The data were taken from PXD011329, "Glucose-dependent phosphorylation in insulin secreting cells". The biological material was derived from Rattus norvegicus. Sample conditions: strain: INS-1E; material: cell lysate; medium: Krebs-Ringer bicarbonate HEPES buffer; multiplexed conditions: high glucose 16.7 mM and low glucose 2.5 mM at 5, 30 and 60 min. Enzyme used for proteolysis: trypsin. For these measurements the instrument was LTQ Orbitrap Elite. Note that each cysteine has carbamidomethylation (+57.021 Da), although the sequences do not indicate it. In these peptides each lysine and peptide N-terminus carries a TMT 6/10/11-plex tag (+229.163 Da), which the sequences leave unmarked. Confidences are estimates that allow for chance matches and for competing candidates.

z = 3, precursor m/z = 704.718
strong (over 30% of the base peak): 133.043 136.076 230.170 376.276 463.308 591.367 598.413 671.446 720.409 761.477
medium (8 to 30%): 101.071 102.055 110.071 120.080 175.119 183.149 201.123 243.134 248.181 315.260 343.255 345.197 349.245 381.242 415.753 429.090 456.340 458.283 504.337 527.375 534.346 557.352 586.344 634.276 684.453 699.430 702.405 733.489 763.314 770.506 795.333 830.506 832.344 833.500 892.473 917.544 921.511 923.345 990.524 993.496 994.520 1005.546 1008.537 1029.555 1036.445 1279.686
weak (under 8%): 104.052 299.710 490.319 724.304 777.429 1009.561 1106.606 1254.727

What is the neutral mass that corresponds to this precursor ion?
The value is 2111.132 Da, the product of (m/z − 1.00728) and 3.

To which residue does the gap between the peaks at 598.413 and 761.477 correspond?
The step is 163.064; tyrosine (Y) has residue mass 163.063 and matches it.

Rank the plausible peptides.
LIAAYCSVGDIEGASK (prob. 99%)

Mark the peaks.
102.055 is E immonium, 133.043 is C(cam) immonium, 136.076 is Y immonium, 230.170 is cleaved tag, 243.134 is int IE, 315.260 is a1, 343.255 is b1, 376.276 is y1, 456.340 is b2, 463.308 is y2, 527.375 is b3, 534.346 is y3, 591.367 is y4, 598.413 is b4, 702.405 is y5-H2O, 720.409 is y5, 761.477 is b5, 833.500 is y6, 921.511 is b6, 990.524 is b7-H2O, 1005.546 is y8, 1008.537 is b7